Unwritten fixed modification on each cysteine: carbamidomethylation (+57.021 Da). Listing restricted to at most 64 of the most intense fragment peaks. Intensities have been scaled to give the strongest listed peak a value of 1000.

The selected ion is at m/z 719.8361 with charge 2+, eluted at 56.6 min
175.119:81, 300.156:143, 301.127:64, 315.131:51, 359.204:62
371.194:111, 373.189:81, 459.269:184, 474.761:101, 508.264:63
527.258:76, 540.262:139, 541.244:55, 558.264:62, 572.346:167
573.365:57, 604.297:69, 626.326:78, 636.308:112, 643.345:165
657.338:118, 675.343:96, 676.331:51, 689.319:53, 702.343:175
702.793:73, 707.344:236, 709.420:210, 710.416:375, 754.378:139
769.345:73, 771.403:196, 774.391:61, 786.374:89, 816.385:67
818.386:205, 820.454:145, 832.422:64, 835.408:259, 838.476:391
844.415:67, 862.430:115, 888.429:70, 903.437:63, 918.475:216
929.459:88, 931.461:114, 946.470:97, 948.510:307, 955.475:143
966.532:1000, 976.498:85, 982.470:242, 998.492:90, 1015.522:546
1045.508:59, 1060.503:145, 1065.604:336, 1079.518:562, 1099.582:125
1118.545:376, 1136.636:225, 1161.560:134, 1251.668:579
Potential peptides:
1. TSGNPFQANVEM[Oxidation]K: 80%
Measured neutral mass: 1437.658 Da
Marked peaks:
636.308	y5
707.344	y6
835.408	y7
982.470	y8
1079.518	y9
540.262	y9^2
643.345	y6-64
689.319	y6-18
771.403	y7-64
818.386	y7-17
918.475	y8-64
1015.522	y9-64
508.264	y9-64^2
998.492	b10-18

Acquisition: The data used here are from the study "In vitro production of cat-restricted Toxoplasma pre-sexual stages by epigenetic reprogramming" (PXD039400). Species listed for the study: Homo sapiens and Toxoplasma gondii RH. enzyme=trypsin. The instrument used was Q Exactive HF.